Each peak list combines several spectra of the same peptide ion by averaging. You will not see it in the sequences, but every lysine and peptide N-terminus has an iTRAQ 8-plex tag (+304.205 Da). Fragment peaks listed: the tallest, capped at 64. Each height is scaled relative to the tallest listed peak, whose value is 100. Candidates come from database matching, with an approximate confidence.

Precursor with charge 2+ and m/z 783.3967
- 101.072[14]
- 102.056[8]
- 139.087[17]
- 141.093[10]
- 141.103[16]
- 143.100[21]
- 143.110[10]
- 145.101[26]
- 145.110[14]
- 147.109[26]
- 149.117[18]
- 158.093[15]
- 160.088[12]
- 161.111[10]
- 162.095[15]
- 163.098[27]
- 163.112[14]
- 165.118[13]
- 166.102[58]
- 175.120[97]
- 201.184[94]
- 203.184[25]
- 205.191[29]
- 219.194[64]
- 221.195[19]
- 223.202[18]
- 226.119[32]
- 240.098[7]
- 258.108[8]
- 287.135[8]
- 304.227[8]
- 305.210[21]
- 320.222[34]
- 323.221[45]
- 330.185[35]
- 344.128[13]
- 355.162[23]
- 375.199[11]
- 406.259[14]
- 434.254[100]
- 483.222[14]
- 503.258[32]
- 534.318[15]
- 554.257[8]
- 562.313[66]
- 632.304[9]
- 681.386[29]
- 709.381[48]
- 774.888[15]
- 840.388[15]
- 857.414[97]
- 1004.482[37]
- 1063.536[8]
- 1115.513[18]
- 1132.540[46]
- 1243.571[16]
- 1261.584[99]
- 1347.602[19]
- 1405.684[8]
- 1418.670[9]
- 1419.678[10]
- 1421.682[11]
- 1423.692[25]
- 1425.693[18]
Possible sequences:
1. EQFPQEQAER, probability 99%
PTMs: only the fixed ones
Matched intensity: 45%
Bonds covered: 7 of 9
Species: Escherichia coli
Assigned peaks: 175.120 (y1), 375.199 (y3), 503.258 (y4), 632.304 (y5), 857.414 (y7), 1004.482 (y8), 1132.540 (y9), 434.254 (b1), 562.313 (b2), 709.381 (b3), 1063.536 (b6), 158.093 (y1-NH3), 287.135 (y2-NH3), 840.388 (y7-NH3), 1115.513 (y9-NH3), 406.259 (a1), 534.318 (a2), 681.386 (a3), 774.888 (prec-NH3²⁺), 355.162 (int PQE), 483.222 (int PQEQ), 554.257 (int PQEQA), 101.072 (Q immonium), 102.056 (E immonium), 305.210 (whole tag)

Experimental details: Derived from Escherichia coli. Ions fragmented via HCD.